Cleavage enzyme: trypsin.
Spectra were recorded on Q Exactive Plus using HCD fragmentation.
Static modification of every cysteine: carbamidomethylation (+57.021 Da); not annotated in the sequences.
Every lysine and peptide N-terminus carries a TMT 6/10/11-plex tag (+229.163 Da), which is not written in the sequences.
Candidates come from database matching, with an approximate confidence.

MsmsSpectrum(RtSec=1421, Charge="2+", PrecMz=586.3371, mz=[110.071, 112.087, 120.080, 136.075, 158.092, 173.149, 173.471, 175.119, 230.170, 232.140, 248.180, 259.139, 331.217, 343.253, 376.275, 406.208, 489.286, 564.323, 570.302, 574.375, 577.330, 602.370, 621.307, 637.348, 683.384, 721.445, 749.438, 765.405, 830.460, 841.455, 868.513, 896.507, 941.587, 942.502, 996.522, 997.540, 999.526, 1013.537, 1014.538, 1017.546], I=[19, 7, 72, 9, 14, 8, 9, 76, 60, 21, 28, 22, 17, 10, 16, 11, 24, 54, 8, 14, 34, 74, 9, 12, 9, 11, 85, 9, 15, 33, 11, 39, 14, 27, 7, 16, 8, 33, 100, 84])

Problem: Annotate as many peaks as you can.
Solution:
m/z 749.438: b5
m/z 175.119: y1
m/z 602.370: b4
m/z 120.080: Imm-F
m/z 230.170: tag ion
m/z 896.507: b6
m/z 577.330: prec-H2O²⁺
m/z 841.455: y7
m/z 489.286: b3
m/z 259.139: y2-NH3
m/z 331.217: b1
m/z 574.375: a4
m/z 158.092: y1-NH3
m/z 721.445: a5
m/z 406.208: y3-NH3
m/z 868.513: a6
m/z 683.384: y5
m/z 570.302: y4
m/z 112.087: Imm-R-NH3

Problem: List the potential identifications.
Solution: TGTIFFTR
Posterior probability: 99%

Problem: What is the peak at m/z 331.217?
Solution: The ion at m/z 331.217 is b1, corresponding to the first residue (T), charge 1+.